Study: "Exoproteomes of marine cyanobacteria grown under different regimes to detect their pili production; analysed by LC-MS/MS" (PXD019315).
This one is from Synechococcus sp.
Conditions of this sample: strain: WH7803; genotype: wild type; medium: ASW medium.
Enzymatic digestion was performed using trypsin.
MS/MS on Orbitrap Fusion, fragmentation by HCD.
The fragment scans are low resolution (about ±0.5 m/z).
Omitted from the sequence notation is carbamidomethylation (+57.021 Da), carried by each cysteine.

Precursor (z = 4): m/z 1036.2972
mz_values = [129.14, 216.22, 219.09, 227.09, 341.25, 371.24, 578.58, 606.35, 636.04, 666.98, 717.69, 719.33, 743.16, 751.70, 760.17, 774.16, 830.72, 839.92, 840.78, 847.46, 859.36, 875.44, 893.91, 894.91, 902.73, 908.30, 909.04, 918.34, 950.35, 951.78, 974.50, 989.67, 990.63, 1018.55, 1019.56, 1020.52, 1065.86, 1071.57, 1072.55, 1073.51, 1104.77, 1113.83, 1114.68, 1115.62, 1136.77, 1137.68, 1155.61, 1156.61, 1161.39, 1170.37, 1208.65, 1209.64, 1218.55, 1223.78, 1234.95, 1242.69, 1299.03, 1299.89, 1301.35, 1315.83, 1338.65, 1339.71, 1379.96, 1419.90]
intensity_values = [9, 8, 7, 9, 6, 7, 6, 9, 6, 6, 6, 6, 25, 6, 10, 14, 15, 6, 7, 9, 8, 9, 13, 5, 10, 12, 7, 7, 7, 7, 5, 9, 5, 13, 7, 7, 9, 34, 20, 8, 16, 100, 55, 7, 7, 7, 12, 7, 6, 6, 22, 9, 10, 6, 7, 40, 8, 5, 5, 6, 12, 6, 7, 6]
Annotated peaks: y8 at 875.44, y9 +V at 974.50, y10 +P at 1071.57, y11 +H at 1208.65, y17^2 at 908.30, y22^2 at 1113.83, y22^3 at 743.16, y23^2 +L at 1170.37, y26^2 +LGS at 1299.03, y28^2 +EL at 1419.90, y31^3 +DQL at 1065.86, b2 +SK at 216.22, b14^2 at 774.16, b15^2 +L at 830.72, b17^2 +GS at 902.73, y3-18 at 341.25, y22-18^2 at 1104.77, b23-18^2 at 1155.61, y10 13C at 1072.55, y11 13C at 1209.64
Peptide: SKPEPSPKPDQLELLGSLPGGLSHGLEAVHPVCAGVELAR (fairly high)
Chemical formula: C182H297N51O57S; Calculated mass: 4141.1630 Da; Share of listed intensity explained: 46%; Bond coverage: 12 of 39; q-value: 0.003